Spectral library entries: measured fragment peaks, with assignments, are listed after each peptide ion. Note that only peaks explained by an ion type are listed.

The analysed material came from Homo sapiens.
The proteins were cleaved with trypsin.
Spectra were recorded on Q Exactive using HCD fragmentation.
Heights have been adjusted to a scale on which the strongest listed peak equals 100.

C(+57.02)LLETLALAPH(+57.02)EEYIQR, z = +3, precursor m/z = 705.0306
m/z=1383.701 i=9 label=y11
m/z=1312.659 i=11 label=y10
m/z=1199.580 i=26 label=y9
m/z=1128.543 i=71 label=y8
m/z=1031.486 i=9 label=y7
m/z=837.410 i=16 label=y6
m/z=708.365 i=8 label=y5
m/z=692.352 i=8 label=y11++
m/z=600.291 i=11 label=y9++
m/z=579.327 i=6 label=y4
m/z=564.775 i=32 label=y8++
m/z=516.248 i=19 label=b4
m/z=415.216 i=8 label=ETLA internal
m/z=387.206 i=18 label=b3
m/z=344.182 i=10 label=LET internal
m/z=326.171 i=11 label=LET-H2O internal
m/z=292.140 i=9 label=PH(+57.02) internal
m/z=286.177 i=11 label=TLA internal
m/z=274.122 i=41 label=b2
m/z=246.127 i=100 label=a2
m/z=243.134 i=9 label=LE internal
m/z=215.139 i=11 label=TL internal
m/z=187.145 i=8 label=TL-CO internal
m/z=185.128 i=8 label=LA internal
m/z=175.119 i=10 label=y1
m/z=136.076 i=29 label=immonium Y
m/z=133.043 i=13 label=a1
m/z=110.072 i=7 label=immonium H
Confidence: 90%

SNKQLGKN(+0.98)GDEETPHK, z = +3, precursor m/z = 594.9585
m/z=1212.551 i=3 label=y11
m/z=1027.433 i=19 label=y9
m/z=1009.410 i=4 label=y9-H2O
m/z=912.402 i=15 label=y8
m/z=855.379 i=3 label=y7
m/z=791.388 i=5 label=y14++
m/z=740.356 i=7 label=y6
m/z=727.353 i=5 label=y13++
m/z=722.344 i=3 label=y6-H2O
m/z=718.836 i=7 label=y13-NH3++
m/z=718.345 i=7 label=y13-H2O++
m/z=663.323 i=5 label=y12++
m/z=611.310 i=7 label=y5
m/z=606.777 i=7 label=y11++
m/z=589.285 i=10 label=precursor-NH3+++
m/z=588.954 i=5 label=precursor-H2O+++
m/z=571.317 i=4 label=b5
m/z=554.291 i=3 label=b5-NH3
m/z=527.933 i=3 label=y14+++
m/z=522.260 i=3 label=b10++
m/z=482.272 i=5 label=y4
m/z=458.234 i=7 label=b4
m/z=441.210 i=3 label=b4-NH3
m/z=440.225 i=4 label=b4-H2O
m/z=436.234 i=4 label=b8++
m/z=381.224 i=19 label=y3
m/z=363.211 i=5 label=y3-H2O
m/z=330.178 i=4 label=b3
m/z=313.150 i=6 label=b3-NH3
m/z=312.167 i=3 label=b3-H2O
m/z=284.171 i=7 label=y2
m/z=266.161 i=5 label=y2-H2O
m/z=242.150 i=3 label=QL internal
m/z=235.119 i=11 label=PH internal
m/z=214.155 i=8 label=QL-CO internal
m/z=207.123 i=4 label=PH-CO internal
m/z=202.082 i=6 label=b2
m/z=186.124 i=14 label=GK internal
m/z=185.055 i=3 label=b2-NH3
m/z=147.113 i=11 label=y1
m/z=130.086 i=9 label=y1-NH3
m/z=129.102 i=100 label=y1-H2O
m/z=110.071 i=7 label=immonium H
m/z=102.055 i=3 label=immonium E
Confidence: 99%